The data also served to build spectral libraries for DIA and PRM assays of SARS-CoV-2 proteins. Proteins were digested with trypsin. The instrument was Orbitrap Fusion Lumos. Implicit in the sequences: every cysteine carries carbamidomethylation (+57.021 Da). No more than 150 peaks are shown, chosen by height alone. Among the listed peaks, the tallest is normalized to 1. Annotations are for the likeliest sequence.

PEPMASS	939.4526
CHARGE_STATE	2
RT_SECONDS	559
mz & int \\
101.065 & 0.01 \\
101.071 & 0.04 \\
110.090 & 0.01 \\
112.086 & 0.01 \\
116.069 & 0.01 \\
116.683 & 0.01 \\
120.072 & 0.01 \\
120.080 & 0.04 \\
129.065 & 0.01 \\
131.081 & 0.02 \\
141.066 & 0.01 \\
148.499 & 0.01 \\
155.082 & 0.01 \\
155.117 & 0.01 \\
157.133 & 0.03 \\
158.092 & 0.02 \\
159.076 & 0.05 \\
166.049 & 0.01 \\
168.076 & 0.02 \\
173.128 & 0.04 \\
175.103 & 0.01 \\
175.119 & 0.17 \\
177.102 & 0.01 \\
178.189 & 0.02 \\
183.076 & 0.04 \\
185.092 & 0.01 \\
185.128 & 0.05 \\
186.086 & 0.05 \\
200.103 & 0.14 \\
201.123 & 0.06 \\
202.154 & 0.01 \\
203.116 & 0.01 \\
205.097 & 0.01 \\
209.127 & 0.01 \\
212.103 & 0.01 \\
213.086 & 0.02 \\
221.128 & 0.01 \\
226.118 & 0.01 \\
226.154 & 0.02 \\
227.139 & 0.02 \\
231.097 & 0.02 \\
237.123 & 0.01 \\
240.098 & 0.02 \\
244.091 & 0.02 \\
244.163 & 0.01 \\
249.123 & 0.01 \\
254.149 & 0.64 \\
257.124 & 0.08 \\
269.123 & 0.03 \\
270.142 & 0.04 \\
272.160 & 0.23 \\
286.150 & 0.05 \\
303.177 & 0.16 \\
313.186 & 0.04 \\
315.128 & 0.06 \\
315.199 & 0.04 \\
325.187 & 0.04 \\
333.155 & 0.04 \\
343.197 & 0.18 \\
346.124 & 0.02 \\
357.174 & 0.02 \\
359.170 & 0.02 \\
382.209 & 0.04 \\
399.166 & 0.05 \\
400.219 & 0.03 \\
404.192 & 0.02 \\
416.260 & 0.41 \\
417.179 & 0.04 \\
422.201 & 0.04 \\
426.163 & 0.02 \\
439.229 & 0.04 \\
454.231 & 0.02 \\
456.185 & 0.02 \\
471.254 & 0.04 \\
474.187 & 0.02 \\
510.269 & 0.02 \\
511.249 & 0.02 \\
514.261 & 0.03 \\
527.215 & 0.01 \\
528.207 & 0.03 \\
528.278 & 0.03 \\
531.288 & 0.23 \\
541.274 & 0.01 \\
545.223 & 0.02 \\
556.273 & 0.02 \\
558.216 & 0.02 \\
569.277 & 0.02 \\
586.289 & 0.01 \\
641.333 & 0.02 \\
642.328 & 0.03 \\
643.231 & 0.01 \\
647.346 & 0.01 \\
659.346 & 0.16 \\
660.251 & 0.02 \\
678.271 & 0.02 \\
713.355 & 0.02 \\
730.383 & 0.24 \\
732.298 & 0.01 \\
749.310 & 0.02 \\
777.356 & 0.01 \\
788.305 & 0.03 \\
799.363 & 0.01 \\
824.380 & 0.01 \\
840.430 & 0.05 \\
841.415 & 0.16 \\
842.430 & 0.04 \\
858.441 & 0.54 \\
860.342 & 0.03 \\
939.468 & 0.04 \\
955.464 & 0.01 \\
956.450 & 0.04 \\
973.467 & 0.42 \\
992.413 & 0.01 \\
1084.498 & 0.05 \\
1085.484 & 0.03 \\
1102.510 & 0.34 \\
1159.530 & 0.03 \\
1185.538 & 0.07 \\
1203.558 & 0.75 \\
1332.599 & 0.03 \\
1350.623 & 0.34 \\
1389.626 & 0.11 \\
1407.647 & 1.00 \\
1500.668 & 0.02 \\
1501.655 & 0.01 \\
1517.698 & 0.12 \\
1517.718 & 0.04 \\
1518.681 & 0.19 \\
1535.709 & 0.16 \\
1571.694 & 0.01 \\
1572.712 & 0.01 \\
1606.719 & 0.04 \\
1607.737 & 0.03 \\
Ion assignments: 175.119 (y(1) +R) | 303.177 (y(2) +Q) | 416.260 (y(3) +I) | 531.288 (y(4) +D) | 659.346 (y(5) +Q) | 730.383 (y(6) +A) | 858.441 (y(7) +Q) | 973.467 (y(8) +D) | 1102.510 (y(9) +E) | 1203.558 (y(10) +T) | 1350.623 (y(11) +F) | 1407.647 (y(12) +G) | 1535.709 (y(13) +Q) | 159.076 (b(2) +AS) | 272.160 (b(3) +L) | 343.197 (b(4) +A) | 471.254 (b(5) +Q) | 528.278 (b(6) +G) | 158.092 (y(1)-NH3) | 286.150 (y(2)-NH3) | 514.261 (y(4)-NH3) | 641.333 (y(5)-H2O) | 713.355 (y(6)-NH3) | 840.430 (y(7)-H2O) | 841.415 (y(7)-NH3) | 955.464 (y(8)-H2O) | 956.450 (y(8)-NH3) | 1084.498 (y(9)-H2O) | 1085.484 (y(9)-NH3) | 1185.538 (y(10)-H2O) | 1389.626 (y(12)-H2O) | 1517.698 (y(13)-H2O) | 1518.681 (y(13)-NH3) | 141.066 (b(2)-H2O) | 254.149 (b(3)-H2O) | 325.187 (b(4)-H2O) | 454.231 (b(5)-NH3) | 510.269 (b(6)-H2O) | 511.249 (b(6)-NH3) | 131.081 (a(2)) | 244.163 (a(3)) | 315.199 (a(4)) | 157.133 (int(LA-CO)) | 173.128 (int(SL-CO)) | 177.102 (int(GF-CO)) | 185.128 (int(LA)) | 186.086 (int(QG)) | 200.103 (int(AQ)) | 201.123 (int(SL)) | 205.097 (int(GF)) | 213.086 (int(TE-H2O)) | 221.128 (int(FT-CO)) | 231.097 (int(TE)) | 244.091 (int(DQ)) | 249.123 (int(FT)) | 257.124 (int(AQG)) | 313.186 (int(LAQ)) | 315.128 (int(DQA)) | 333.155 (int(QGF)) | 346.124 (int(TED)) | 357.174 (int(QDI)) | 400.219 (int(SLAQ)) | 404.192 (int(AQGF)) | 101.071 (Imm-Q) | 112.086 (Imm-R-NH3) | 120.080 (Imm-F)
Peptide: ASLAQGFTEDQAQDIQR
Certainty: confident
Alternative assignments: nothing close
Modified residues: none; Chemical formula: C78H124N24O30; Error: -0.5 ppm; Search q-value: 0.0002